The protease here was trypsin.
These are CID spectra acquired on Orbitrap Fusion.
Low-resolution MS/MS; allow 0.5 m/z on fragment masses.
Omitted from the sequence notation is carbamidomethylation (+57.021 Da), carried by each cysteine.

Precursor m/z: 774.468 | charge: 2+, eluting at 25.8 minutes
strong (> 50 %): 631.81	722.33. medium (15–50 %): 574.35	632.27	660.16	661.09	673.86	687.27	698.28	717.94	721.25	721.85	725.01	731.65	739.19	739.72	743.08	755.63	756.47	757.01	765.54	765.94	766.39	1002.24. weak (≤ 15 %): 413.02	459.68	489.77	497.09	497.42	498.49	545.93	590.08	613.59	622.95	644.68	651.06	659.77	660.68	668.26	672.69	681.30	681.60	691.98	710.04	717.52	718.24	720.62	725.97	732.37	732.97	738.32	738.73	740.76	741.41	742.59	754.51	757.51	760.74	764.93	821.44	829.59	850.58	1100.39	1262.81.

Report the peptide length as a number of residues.
Peptide length = 14 residues.

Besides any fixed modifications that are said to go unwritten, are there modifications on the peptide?
Negative.

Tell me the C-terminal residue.
R, arginine.

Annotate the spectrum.
497.42 -> y4, 722.33 -> y6, 850.58 -> y7, 1262.81 -> y11, 631.81 -> y11²⁺, 681.60 -> y12²⁺, 725.01 -> y13²⁺, 698.28 -> b7, 672.69 -> y12-H2O²⁺, 765.54 -> precursor-H2O²⁺

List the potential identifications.
VSVPSVEKPKPKPR (0.99)

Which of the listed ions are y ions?
y4, y6, y7, y11, y12 and y13.

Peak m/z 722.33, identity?
Peak m/z 722.33 -> y6: the last 6 residues (PKPKPR), charge 1+.